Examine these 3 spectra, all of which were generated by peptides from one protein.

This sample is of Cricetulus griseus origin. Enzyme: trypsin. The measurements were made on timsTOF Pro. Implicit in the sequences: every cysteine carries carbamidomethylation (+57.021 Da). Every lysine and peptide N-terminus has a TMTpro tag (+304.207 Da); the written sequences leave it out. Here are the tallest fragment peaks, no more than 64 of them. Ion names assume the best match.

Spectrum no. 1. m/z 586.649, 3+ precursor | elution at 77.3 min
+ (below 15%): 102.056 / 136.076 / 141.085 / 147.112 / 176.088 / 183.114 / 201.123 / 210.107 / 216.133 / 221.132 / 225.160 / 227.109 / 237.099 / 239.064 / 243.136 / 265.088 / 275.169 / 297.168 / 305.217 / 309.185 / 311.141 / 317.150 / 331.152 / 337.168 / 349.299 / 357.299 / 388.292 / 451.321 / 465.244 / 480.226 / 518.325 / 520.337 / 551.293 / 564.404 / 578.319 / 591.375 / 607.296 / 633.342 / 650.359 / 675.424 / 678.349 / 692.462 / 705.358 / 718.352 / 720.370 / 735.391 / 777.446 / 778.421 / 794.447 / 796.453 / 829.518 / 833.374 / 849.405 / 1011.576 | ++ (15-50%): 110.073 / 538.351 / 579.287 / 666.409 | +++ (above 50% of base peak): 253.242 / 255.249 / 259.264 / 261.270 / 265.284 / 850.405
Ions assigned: 451.321 y1 +K | 538.351 y2 +S | 666.409 y4 +GA | 465.244 b1 +C | 579.287 b2 +N | 678.349 b3 +V | 850.405 b5 +GD | 520.337 y2-H2O | 591.375 y3-H2O | 777.446 y5-H2O | 778.421 y5-NH3 | 718.352 b4-NH3 | 833.374 b5-NH3 | 551.293 a2 | 650.359 a3 | 102.056 imm. E
First choice: CNVGDIEGASK (confidence 99%)

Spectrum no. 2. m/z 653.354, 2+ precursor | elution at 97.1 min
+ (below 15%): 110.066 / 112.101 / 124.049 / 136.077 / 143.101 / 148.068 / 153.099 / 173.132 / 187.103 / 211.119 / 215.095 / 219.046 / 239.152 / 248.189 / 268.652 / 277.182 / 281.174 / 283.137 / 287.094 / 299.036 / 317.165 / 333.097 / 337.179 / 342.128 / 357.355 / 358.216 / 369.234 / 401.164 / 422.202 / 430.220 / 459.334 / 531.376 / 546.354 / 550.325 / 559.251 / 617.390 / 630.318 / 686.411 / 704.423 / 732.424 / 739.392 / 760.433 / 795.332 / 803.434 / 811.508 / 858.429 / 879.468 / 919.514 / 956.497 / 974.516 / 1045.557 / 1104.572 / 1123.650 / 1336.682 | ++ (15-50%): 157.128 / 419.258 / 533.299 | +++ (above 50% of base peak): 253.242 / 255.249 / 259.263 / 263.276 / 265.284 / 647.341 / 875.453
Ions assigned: 419.258 b1 +N | 533.299 b2 +N | 647.341 b3 +N | 760.433 b4 +I | 875.453 b5 +D | 974.516 b6 +V | 1045.557 b7 +A | 630.318 b3-NH3 | 858.429 b5-NH3
First choice: NNNIDVAIE (confidence 99%)

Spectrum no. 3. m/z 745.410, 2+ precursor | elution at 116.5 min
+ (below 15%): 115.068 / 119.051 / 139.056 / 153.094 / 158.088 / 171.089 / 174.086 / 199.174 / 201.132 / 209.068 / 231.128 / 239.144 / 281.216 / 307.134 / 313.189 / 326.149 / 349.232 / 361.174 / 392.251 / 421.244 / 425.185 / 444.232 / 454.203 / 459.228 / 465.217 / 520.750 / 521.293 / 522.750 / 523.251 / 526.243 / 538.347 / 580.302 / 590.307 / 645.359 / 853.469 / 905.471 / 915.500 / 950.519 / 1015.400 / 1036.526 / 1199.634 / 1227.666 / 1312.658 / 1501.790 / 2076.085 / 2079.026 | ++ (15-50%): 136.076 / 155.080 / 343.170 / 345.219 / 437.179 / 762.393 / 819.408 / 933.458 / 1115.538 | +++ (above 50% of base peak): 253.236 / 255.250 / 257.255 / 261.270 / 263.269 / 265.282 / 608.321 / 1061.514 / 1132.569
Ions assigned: 392.251 b1 +S | 521.293 b2 +E | 608.321 b3 +S | 762.393 b5 +PG | 819.408 b6 +G | 933.458 b7 +N | 1061.514 b8 +Q | 1132.569 b9 +A | 590.307 b3-H2O | 1115.538 b9-NH3 | 313.189 internal-QAL | 454.203 internal-PGGNQ
First choice: SESPGGNQALLL (confidence 99%)

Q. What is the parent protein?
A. Leucine-rich PPR motif-containing protein, mitochondrial (Lrpprc, G3GV47).

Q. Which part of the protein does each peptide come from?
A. SESPGGNQALLL (114-125), CNVGDIEGASK (207-217), NNNIDVAIE (1188-1196).

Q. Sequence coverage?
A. The peptides cover 32 of the 1392 residues, i.e. 2%.